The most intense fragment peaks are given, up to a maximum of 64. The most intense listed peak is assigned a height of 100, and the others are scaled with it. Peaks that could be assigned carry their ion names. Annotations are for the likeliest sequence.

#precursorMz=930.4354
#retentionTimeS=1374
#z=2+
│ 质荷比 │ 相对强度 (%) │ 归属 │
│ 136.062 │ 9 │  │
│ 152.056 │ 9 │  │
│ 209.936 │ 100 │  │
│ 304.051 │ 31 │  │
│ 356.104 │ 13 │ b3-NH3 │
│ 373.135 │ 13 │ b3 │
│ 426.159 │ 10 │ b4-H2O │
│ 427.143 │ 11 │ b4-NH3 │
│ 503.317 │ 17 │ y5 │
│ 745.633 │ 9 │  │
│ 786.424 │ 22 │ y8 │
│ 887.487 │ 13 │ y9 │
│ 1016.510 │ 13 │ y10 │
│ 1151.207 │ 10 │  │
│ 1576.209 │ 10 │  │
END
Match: QDEAANSQETPADVSAVK
Confidence: 0.90
Could also be: none
PTMs: none; Chemical formula: C75H122N22O33; Calculated mass: 1858.8545 Da; Mass error: +1.0 ppm; Intensity explained: 39%; Bond coverage: 5 of 17; From protein: Uncharacterized protein (TGME49_220900, S8GTQ4); Location: 239-256; Precursor neutral mass: 1858.856 Da; Order not fixed by the main ion series: Q1-E3, A4-Q8, P11-D13, V14-K18

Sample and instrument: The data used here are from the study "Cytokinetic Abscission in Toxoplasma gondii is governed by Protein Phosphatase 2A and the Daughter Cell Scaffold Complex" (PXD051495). The biological material was derived from Toxoplasma gondii. Proteolysis: trypsin. Acquisition was done on Q Exactive HF.